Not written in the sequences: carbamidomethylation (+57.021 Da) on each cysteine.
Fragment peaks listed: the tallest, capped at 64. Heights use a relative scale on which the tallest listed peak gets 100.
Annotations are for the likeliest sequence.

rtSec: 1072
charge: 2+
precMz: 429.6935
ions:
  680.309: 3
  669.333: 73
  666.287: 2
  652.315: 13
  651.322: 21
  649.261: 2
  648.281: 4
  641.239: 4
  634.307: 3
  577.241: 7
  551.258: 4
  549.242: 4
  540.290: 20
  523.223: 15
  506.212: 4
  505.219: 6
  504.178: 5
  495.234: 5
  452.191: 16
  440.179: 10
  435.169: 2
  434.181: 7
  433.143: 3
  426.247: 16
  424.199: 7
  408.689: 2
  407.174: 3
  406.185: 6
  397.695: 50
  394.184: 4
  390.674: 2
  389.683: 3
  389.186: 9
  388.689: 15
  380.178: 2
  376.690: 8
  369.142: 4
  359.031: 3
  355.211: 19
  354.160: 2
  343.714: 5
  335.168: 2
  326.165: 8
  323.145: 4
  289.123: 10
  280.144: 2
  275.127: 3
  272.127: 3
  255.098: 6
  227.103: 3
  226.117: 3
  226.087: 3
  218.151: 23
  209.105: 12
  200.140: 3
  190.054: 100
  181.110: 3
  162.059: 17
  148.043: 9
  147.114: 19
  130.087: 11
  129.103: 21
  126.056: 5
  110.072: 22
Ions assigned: 110.072: H immonium, 129.103: y1-H2O, 130.087: y1-NH3, 147.114: y1, 162.059: a1, 181.110: int AH-CO, 190.054: b1, 200.140: y2-H2O, 209.105: int AH, 218.151: y2, 255.098: b2-CH4SO, 280.144: int AHA, 323.145: int NAH, 326.165: y6-H2O(2+), 335.168: y6(2+), 355.211: y3, 369.142: b3-CH4SO, 394.184: int NAHA, 397.695: p-CH4SO(2+), 426.247: y4, 433.143: b3, 440.179: b4-CH4SO, 452.191: int ENAH, 504.178: b4, 540.290: y5, 577.241: b5-CH4SO, 641.239: b5, 648.281: b6-CH4SO, 651.322: y6-H2O, 669.333: y6
Candidate peptides:
#1 [+42.0106]-M[+15.9949]ENAHAK, secure, 99%
PTMs: acetylation on the N-terminus and oxidation on M1; Monoisotopic mass: 857.3702 Da; Precursor mass error: +2.7 ppm; Intensity explained: 74%; Bond coverage: 6 of 6; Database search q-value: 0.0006; Measured neutral mass: 857.372 Da

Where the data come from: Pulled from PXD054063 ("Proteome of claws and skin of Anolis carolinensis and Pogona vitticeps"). The study's record names Anolis carolinensis and Pogona vitticeps. The study tests whether genes linked to claws (hair keratin homologs and epidermal differentiation complex genes EDYM1 and EDCCs) are expressed as proteins in lizard claws. Claws or claw-bearing toes and skin of the green anole and bearded dragon were compared by shotgun proteomics. The sample: material: back skin. Protein digestion was performed with trypsin. The peptide ions were fragmented by HCD; the mass spectrometer was Orbitrap Exploris 480.